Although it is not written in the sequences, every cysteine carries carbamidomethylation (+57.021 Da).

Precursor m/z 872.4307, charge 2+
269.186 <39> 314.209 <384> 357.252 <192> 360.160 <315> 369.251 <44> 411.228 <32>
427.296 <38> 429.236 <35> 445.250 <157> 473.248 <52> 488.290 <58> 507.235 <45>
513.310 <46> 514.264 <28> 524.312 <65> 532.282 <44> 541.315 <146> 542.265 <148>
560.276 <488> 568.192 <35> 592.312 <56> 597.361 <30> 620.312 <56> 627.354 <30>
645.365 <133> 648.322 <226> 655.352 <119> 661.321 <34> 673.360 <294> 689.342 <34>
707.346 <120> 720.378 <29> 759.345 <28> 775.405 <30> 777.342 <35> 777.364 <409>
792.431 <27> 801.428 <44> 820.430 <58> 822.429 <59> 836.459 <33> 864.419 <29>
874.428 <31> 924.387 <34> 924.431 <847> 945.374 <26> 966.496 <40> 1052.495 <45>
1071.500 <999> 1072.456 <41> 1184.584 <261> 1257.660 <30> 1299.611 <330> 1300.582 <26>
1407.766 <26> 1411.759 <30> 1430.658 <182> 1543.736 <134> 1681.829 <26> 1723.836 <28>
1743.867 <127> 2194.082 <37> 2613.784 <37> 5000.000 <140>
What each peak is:
| m/z | ion |
|---|---|
| 314.209 | b3 |
| 357.252 | y3 |
| 360.160 | int. LMD |
| 445.250 | b4 |
| 488.290 | y4 |
| 532.282 | a5 |
| 542.265 | b5-18 |
| 560.276 | b5 |
| 568.192 | int. FECM |
| 645.365 | a6 |
| 648.322 | y5 |
| 655.352 | b6-18 |
| 673.360 | b6 |
| 777.364 | y6 |
| 792.431 | a7 |
| 820.430 | b7 |
| 924.431 | y7 |
| 1071.500 | y8 |
| 1184.584 | y9 |
| 1299.611 | y10 |
| 1430.658 | y11 |
| 1543.736 | y12 |
First choice: SLLMDIFFECMPIK
Match confidence: 99%
Not ruled out: none
Modifications: only the fixed ones; Theoretical neutral mass: 1742.8446 Da; Precursor error: +1.3 ppm; Explained intensity: 75%; Bonds covered: 10 of 13; Source protein: AFG1-like ATPase (BJG266_LOCUS31823, A0A815D5B5); Precursor neutral mass: 1742.847 Da

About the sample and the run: The sample material stems from Adineta vaga. Sample details: material: whole animal soluble protein extract. Protein digestion was performed with trypsin. The measurements were made on timsTOF Pro.